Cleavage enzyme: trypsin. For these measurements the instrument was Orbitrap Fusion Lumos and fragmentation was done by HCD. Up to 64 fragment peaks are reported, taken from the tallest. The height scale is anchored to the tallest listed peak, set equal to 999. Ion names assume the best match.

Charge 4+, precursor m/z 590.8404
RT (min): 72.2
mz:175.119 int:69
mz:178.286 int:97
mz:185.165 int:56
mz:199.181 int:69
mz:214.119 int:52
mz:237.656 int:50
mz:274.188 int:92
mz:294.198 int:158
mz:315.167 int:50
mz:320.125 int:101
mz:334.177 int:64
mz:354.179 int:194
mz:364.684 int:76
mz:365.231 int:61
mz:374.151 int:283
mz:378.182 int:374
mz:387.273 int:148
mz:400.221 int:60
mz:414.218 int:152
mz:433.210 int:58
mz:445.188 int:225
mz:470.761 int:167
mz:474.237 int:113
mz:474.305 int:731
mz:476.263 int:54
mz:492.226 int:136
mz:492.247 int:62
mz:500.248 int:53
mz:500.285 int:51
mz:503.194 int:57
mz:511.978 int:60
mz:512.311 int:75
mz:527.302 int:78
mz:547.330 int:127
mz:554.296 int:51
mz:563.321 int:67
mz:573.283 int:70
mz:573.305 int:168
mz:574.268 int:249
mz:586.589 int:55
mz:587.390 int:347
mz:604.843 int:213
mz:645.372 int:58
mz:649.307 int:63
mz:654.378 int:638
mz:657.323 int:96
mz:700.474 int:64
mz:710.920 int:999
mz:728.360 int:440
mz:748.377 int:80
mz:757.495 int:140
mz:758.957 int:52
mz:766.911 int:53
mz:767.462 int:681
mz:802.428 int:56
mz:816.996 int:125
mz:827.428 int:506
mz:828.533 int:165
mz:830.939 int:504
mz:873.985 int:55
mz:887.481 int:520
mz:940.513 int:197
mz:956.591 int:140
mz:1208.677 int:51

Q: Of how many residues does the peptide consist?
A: It contains 22 residues.

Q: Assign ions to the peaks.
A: 710.92: y13++; 474.31: y4; 767.46: y14++; 654.38: y12++; 887.48: b17++; 827.43: b8; 830.94: b16++; 728.36: b7; 587.39: y5; 604.84: y11++; 940.51: b9; 470.76: b9++; 828.53: y8; 294.20: y5++; 414.22: b8++; 387.27: y3; 757.50: y7; 956.59: y9; 547.33: y10++; 817.00: y15++; 657.32: b6; 274.19: y2; 527.30: b10++; 364.68: b7++; 512.31: y14+++ iso1; 175.12: y1; 700.47: y6; 511.98: y14+++; 645.37: y12-H2O++; 802.43: b15++; 586.59: prec-NH3++++; 766.91: b14++; 554.30: b16+++; 1208.68: y11; 237.66: y4++

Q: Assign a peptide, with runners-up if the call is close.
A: LDKNDAAVLLVDHQAGLLSLVR
Estimated confidence: 0.99

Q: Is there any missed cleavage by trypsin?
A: Missed after K3; count 1.